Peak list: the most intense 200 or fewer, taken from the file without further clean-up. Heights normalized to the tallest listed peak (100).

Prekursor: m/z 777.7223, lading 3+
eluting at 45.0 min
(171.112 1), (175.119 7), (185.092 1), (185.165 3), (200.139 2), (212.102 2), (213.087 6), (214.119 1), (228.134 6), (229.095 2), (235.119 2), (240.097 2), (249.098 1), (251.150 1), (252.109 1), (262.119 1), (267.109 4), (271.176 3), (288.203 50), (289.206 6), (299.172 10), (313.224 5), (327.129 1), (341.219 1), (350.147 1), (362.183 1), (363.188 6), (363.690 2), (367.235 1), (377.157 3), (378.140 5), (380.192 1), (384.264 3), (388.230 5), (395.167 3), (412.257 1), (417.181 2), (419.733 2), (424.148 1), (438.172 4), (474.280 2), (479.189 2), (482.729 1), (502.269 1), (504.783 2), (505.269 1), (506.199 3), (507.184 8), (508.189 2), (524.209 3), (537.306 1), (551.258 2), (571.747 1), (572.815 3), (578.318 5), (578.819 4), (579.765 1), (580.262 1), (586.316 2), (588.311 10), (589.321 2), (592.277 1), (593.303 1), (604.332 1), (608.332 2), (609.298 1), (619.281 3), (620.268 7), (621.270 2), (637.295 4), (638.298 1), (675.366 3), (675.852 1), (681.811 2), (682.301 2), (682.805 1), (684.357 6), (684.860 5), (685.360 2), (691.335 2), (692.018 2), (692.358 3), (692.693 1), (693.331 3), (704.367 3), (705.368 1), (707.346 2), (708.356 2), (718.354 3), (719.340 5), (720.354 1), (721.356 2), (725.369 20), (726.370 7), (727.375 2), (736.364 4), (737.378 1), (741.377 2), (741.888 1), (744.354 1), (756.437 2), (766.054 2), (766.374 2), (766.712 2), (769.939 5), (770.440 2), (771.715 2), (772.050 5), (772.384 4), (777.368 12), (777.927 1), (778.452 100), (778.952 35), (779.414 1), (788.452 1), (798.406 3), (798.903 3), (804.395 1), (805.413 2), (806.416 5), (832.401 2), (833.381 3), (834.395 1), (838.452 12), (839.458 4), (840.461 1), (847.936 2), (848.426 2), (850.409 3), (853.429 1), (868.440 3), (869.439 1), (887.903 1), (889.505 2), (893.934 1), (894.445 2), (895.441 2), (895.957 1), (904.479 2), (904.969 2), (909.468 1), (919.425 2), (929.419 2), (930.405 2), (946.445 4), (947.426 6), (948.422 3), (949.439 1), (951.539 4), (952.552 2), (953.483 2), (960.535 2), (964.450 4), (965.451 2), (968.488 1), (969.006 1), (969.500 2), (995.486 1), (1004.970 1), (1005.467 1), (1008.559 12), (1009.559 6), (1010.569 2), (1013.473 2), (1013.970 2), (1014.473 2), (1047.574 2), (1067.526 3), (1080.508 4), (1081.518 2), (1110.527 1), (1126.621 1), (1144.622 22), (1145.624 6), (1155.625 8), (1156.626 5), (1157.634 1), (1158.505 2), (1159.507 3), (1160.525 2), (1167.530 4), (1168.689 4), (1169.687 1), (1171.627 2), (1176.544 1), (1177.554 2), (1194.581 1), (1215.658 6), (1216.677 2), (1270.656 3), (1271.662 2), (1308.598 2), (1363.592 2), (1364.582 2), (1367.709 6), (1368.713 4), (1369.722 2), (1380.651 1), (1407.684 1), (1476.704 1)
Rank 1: QEHELVNNPDFGLLHNADLR
Match confidence: 99%
PTMs: none | Formula: C101H155N31O33 | Theoretical neutral mass: 2330.1404 Da | Error: +2.0 ppm | Bonds covered: 16 of 19 | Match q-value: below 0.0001 | Source protein: Nucleotide-binding protein (FRAAL6506, Q0RBQ5) | Protein positions: 304-323 | Taxon: Frankia alni | Measured neutral mass: 2330.145 Da | Residues the ladder does not order: Q1-E2, N16-D18
Fragment annotation: y2+ 288.20, y6+ 725.37, y7+ 838.45, y9+ 1008.56, y5+ 588.31, b4-NH3+ 507.18, y10+ 1155.63, y1+ 175.12, y6+ isotope 726.37, b5-NH3+ 620.27, y12+ 1367.71, y6++ 363.19, y12++ 684.36, b8-NH3+ 947.43, y9+ isotope 1009.56, y2+ isotope 289.21, int PD 213.09, y10++ 578.32, p-NH3+++ 772.05, y12++ isotope 684.86, b3-NH3+ 378.14, b6-NH3+ 719.34, y10+ isotope 1156.63, y7+ isotope 839.46, int EH 267.11, p-NH3+++ isotope 772.38, int HNAD 438.17, b8-H2O+ 946.45, b8+ 964.45, b6+ 736.36, y12+ isotope 1368.71, b5+ 637.30, y8+ 951.54, y10++ isotope 578.82, b4+ 524.21, b7-NH3+ 833.38, y14++ 798.41, b5-H2O+ 619.28, b4-H2O+ 506.20, y2-NH3+ 271.18, b3-H2O+ 377.16, b10-NH3+ 1159.51, b7+ 850.41, b6-H2O+ 718.35, y14++ isotope 798.90, y11+ 1270.66, b3+ 395.17, b8-NH3+ isotope 948.42, y18+++ isotope 692.36, b4-NH3+ isotope 508.19, b2-H2O+ 240.10, b7-H2O+ 832.40, b18-H2O++ 1013.47, int NP 212.10, b18-H2O++ 2nd isotope 1014.47, b5-NH3+ isotope 621.27, p-H2O+++ 771.72, y12++ 2nd isotope 685.36, b12-H2O++ 681.81, b8+ isotope 965.45, int NN 229.10, b18-H2O++ isotope 1013.97, y18+++ 692.02, b12-NH3++ 682.30, y11+ isotope 1271.66, y6++ isotope 363.69, y6+ 2nd isotope 727.38, y15++ 847.94, b12-NH3+ 1363.59, y9++ 504.78, y7++ 419.73, y12+ 2nd isotope 1369.72, y17++ isotope 969.50, y13++ 741.38, y9+ 2nd isotope 1010.57, y16++ 904.48, int PDFG 417.18, int VN 214.12, int HN 252.11, y16-NH3++ 895.96, int LH 251.15, int EH-H2O 249.10, b10-H2O++ 579.77, int NPD 327.13, int HEL 380.19, y7+ 2nd isotope 840.46, b10-H2O++ isotope 580.26, int PD-CO 185.09, y18+++ 2nd isotope 692.69, a5+ 609.30, y17++ 969.01, b5+ isotope 638.30, int HEL-H2O 362.18, b8++ 482.73, b12-NH3++ isotope 682.81, y10+ 2nd isotope 1157.63
Likely also present: IGGIAPSATLAVDATAK (2+, m/z 778.44): b2+ 171.11, b3+ 228.13, b4+ 341.22, b5+ 412.26, y6+ 604.33, y7+ 675.37, y8+ 788.45, y9+ 889.51, b11+ 952.55, y10+ 960.54, y11+ 1047.57, y12+ 1144.62, y13+ 1215.66

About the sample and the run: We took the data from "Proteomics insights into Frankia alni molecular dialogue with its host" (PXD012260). Taxon: Frankia alni ACN14a. Experimental condition: strain: ACN14a. Peptides were generated by digestion with trypsin. The instrument was Q Exactive.